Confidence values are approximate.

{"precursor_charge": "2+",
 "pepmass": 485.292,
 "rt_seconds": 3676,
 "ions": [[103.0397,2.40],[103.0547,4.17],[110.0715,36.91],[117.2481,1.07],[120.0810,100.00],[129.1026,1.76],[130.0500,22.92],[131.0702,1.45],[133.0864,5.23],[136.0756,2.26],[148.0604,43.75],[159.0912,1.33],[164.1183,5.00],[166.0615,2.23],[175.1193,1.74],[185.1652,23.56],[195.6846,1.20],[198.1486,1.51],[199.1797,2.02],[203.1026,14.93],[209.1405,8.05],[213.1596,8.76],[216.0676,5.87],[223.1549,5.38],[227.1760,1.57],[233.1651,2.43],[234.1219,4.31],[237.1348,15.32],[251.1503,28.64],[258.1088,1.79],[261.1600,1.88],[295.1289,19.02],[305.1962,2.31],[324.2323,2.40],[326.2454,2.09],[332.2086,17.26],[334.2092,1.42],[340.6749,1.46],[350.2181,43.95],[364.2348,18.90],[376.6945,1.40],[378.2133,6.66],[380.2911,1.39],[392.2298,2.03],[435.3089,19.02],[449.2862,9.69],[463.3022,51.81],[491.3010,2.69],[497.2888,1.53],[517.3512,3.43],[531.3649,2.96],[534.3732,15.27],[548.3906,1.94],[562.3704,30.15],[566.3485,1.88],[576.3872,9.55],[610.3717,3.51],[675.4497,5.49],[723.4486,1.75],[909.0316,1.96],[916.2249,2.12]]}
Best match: VLLHVLFE
Confidence: almost certain
Other candidates: none
Modified residues: none
Molecular formula: C48H76N10O11
Monoisotopic mass: 968.5695 Da
Cleavages seen: 6 of 7
From protein: Nucleolar protein 56 (Nop56, Q9D6Z1)
Location: 2-9
Organism: Mus musculus
Specificity: one end was not made by the enzyme
Order not fixed by the main ion series: V1-L2
Annotated peaks: 148.06: y1, 295.13: y2, 213.16: b2, 326.25: b3, 463.30: b4, 562.37: b5, 675.45: b6, 130.05: y1-18, 185.17: a2, 435.31: a4, 534.37: a5, 199.18: int. LL-28, 209.14: int. HV-28, 223.15: int. LH-28, 227.18: int. LL, 233.17: int. LF-28, 237.13: int. HV, 251.15: int. LH, 261.16: int. LF, 350.22: int. LHV, 364.23: int. LLH, 497.29: int. HVLF, 110.07: imm(H), 120.08: imm(F)

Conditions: The sample derives from Mus musculus. Proteins were subjected to digestion with trypsin. Spectra from Q Exactive HF.